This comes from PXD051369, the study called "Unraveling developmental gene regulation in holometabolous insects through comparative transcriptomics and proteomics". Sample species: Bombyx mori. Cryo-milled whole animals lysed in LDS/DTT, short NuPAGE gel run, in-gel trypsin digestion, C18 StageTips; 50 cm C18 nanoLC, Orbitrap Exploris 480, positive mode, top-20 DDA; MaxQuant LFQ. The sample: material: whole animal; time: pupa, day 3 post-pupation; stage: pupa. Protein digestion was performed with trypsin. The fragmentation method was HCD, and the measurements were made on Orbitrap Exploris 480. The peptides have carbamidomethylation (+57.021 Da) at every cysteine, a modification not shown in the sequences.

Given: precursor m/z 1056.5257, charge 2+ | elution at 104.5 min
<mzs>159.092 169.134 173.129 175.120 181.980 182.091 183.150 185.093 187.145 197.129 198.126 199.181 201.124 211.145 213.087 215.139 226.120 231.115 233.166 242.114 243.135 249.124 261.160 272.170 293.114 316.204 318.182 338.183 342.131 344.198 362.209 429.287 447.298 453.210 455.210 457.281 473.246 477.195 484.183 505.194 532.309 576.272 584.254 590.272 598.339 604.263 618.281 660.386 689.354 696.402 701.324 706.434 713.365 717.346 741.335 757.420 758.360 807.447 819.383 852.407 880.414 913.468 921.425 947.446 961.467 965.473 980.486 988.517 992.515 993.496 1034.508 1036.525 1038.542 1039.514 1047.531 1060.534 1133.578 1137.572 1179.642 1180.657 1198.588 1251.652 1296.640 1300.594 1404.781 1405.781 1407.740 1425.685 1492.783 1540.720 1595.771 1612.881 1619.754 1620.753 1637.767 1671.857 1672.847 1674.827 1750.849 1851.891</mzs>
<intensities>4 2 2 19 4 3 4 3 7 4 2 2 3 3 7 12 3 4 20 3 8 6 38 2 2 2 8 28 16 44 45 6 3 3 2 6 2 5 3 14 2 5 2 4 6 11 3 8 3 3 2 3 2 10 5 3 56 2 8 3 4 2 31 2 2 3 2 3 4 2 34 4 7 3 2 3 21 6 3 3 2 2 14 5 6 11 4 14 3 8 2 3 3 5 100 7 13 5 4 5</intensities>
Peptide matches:
- IFTLPDEYVLYPAHDYR (firm, 99%)
Monoisotopic mass: 2111.0364 Da
Matched intensity: 73%
Bonds covered: 14 of 16
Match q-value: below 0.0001
Stretches of unproven order: I1-F2, P12-A13
What each peak is: y1+ (175.120) | internal LP-CO (183.150) | internal PD-CO (185.093) | internal TL-CO (187.145) | internal TL-H2O (197.129) | internal LP (211.145) | internal PD (213.087) | internal TL (215.139) | internal FT-H2O (231.115) | a2+ (233.166) | internal FT (249.124) | b2+ (261.160) | internal EY (293.114) | y2+ (338.183) | internal PDE (342.131) | b3-H2O+ (344.198) | b3+ (362.209) | y3+ (453.210) | b4-H2O+ (457.281) | internal PDEY (505.194) | y4+ (590.272) | internal PDEYV (604.263) | internal PDEYVL (717.346) | y6-NH3+ (741.335) | y6+ (758.360) | y13++ (819.383) | y7+ (921.425) | b8-H2O+ (961.467) | y8+ (1034.508) | prec-H2O++ (1047.531) | b9-H2O+ (1060.534) | y9+ (1133.578) | y10+ (1296.640) | y11+ (1425.685) | y12+ (1540.720) | y13-H2O+ (1619.754) | y13-NH3+ (1620.753) | y13+ (1637.767) | y14+ (1750.849) | y15+ (1851.891)